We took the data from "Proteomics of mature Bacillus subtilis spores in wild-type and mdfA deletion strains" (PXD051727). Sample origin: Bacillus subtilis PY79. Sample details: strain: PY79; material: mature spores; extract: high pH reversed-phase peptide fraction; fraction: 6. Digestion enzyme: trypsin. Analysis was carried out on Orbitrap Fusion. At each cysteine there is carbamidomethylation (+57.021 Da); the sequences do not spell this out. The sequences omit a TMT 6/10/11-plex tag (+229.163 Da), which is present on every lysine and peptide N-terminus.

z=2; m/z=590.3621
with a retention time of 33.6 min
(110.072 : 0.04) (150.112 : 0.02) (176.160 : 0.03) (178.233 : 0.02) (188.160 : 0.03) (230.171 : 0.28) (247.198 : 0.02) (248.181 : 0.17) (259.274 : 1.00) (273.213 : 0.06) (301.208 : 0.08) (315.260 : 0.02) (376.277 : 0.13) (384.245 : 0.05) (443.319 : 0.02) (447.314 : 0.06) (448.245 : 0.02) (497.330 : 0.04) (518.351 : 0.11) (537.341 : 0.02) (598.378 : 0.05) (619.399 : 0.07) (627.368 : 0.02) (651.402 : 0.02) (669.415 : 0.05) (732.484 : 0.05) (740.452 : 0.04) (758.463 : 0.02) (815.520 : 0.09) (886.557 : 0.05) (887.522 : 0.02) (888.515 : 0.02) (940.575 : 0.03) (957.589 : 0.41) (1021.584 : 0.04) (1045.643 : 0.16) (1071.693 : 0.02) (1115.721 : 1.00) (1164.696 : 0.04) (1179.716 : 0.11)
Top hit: AM[Oxidation]LTAAK
Est. probability: 0.90
Precursor error: -0.2 ppm
Backbone bonds with an ion: 6 of 6
Protein's organism: Bacillus subtilis
Precursor neutral mass: 1178.710 Da
Peak labels:
376.277,y1 +K
447.314,y2 +A
518.351,y3 +A
619.399,y4 +T
732.484,y5 +L
301.208,b1 +A
448.245,b2 +M[Oxidation]
815.520,y6-CH4SO
384.245,b2-CH4SO
497.330,b3-CH4SO
598.378,b4-CH4SO
669.415,b5-CH4SO
740.452,b6-CH4SO
273.213,a1
1179.716,parent
230.171,cleaved tag